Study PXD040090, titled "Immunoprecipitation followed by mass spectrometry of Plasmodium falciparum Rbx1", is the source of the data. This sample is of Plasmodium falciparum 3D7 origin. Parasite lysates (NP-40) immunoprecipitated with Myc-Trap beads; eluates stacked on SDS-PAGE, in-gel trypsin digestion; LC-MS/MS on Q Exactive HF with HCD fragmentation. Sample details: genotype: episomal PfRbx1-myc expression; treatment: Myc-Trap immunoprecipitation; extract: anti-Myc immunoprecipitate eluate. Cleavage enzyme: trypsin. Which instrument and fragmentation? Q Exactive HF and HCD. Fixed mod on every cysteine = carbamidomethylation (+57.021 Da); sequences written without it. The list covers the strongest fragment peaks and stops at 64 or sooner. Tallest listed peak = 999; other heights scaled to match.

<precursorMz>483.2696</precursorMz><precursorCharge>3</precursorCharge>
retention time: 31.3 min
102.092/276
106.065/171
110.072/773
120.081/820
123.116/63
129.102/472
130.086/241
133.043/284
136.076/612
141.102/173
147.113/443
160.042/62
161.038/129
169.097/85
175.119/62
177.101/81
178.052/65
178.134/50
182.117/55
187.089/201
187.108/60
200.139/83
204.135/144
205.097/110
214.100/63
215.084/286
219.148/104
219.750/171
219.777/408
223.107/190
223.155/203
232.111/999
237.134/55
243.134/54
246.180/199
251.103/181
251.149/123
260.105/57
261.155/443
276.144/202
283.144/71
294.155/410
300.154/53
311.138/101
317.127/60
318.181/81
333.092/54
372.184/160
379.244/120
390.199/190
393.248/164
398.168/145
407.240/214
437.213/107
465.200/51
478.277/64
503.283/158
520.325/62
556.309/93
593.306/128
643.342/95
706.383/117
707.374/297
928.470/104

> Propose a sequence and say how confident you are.
IGVHIADVSYFVK [99%]

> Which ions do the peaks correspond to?
  110.07 imm H
  120.08 imm F
  129.10 y1-18
  130.09 y1-17
  136.08 imm Y
  147.11 y1
  246.18 y2
  294.16 internal GVH
  300.15 internal IAD
  379.24 a4
  393.25 y3
  398.17 internal SYF
  407.24 b4
  437.21 internal HIAD
  520.33 b5
  556.31 y4
  643.34 y5
  706.38 b7
  928.47 y8

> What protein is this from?
Exosome complex exonuclease RRP44 (PF3D7_1359300, Q8IDB6), residues 637 to 649.

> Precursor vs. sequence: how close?
The expected m/z is 483.2696, making the error -0.1 ppm.